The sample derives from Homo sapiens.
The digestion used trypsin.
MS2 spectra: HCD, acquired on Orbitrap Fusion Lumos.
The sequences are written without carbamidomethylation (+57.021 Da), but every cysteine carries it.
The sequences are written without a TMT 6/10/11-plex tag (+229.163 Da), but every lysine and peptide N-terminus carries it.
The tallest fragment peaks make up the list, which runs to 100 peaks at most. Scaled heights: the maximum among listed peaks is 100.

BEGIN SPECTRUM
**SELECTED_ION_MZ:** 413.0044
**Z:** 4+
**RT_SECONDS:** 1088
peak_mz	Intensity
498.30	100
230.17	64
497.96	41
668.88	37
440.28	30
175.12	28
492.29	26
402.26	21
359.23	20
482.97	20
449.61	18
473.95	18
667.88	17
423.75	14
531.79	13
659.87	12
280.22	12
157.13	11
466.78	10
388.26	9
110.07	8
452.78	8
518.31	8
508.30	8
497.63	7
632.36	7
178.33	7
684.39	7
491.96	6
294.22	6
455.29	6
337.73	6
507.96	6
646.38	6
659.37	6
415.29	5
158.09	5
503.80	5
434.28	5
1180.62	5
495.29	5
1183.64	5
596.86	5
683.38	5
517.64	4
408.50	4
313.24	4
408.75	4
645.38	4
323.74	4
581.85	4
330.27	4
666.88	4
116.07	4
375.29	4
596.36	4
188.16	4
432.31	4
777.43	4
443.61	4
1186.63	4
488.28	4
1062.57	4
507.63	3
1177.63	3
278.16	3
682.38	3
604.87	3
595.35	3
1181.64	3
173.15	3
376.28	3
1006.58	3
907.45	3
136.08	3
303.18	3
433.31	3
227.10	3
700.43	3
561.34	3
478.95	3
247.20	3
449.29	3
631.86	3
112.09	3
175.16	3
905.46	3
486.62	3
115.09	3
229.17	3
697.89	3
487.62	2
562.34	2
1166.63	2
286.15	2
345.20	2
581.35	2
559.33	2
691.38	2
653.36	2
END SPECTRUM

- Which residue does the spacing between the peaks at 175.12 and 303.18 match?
  The spacing comes out at 128.06. That corresponds to glutamine (Q), residue mass 128.06.

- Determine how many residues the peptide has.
  Number of residues: 8.

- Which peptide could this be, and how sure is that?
  KSEEGKQR
Reliability: 0.99

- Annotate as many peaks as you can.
  y1 175.12, y2 303.18, y4^2 359.23, y5^2 423.75, y6^2 488.28, y7 1062.57, y7^2 531.79, b1^2 294.22, b2^2 337.73, b3^2 402.26, b4^2 466.78, b5^2 495.29, b6^3 449.61, b7^3 492.29, y1-NH3 158.09, y2-NH3 286.15, y4-NH3 700.43, precursor-H2O^4 408.50, immonium R-NH3 112.09, cleaved tag 230.17, precursor-H2O^4+i 408.75